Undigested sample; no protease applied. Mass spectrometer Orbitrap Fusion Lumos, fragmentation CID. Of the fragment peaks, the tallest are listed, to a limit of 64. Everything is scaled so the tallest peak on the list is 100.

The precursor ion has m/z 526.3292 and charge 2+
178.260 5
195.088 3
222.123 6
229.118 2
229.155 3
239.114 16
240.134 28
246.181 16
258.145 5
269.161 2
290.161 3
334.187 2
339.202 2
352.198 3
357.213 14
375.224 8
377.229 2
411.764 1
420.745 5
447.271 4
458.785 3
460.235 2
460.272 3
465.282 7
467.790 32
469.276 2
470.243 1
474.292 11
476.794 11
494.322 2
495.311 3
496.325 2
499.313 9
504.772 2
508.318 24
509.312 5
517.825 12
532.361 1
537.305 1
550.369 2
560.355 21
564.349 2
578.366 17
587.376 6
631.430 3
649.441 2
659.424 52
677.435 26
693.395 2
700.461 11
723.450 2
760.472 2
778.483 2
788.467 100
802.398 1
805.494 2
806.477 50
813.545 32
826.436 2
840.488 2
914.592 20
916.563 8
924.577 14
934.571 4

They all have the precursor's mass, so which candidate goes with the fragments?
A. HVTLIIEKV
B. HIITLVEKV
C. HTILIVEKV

Option C.

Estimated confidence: very strong, 99%
Explained peaks: 246.181 y2; 375.224 y3; 474.292 y4; 587.376 y5; 700.461 y6; 813.545 y7; 914.592 y8; 239.114 b2; 352.198 b3; 465.282 b4; 578.366 b5; 677.435 b6; 806.477 b7; 934.571 b8; 467.790 b8++; 229.155 y2-NH3; 357.213 y3-H2O; 334.187 b3-H2O; 447.271 b4-H2O; 560.355 b5-H2O; 659.424 b6-H2O; 788.467 b7-H2O; 916.563 b8-H2O; 458.785 b8-H2O++; 550.369 a5; 649.441 a6; 778.483 a7; 229.118 int(VE); 240.134 int(EK-H2O); 258.145 int(EK)